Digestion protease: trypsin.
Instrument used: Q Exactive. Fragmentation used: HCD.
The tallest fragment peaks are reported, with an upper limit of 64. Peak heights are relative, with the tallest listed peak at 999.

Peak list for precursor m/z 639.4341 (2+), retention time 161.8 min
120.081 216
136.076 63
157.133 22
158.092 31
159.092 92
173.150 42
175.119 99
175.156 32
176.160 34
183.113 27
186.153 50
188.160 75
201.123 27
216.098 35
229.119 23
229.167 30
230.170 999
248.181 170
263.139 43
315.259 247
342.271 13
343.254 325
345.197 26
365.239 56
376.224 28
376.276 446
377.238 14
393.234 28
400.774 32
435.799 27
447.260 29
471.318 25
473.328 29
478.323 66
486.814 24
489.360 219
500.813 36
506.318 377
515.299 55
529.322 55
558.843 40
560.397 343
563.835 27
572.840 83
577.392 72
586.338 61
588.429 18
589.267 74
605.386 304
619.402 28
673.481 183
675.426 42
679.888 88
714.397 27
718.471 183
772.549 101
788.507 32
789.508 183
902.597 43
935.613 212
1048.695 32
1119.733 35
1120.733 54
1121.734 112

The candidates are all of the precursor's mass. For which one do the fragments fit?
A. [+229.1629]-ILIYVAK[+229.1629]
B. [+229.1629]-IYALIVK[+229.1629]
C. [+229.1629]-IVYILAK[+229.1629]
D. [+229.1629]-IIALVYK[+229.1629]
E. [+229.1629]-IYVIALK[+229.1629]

[+229.1629]-IYVIALK[+229.1629], candidate E. How many b and y ions does each candidate match? 4 for A, 7 for B, 8 for C, 4 for D and 12 for E.

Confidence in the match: firm, 99%
Assignments:
imm. Y: 136.076
cleaved tag: 230.170
int YV: 263.139
a1+: 315.259
b1+: 343.254
int YVI: 376.224
y1+: 376.276
int YVIA: 447.260
a2+: 478.323
y2+: 489.360
b2+: 506.318
y3+: 560.397
a3+: 577.392
b3+: 605.386
y4+: 673.481
b4+: 718.471
y5+: 772.549
b5+: 789.508
b6+: 902.597
y6+: 935.613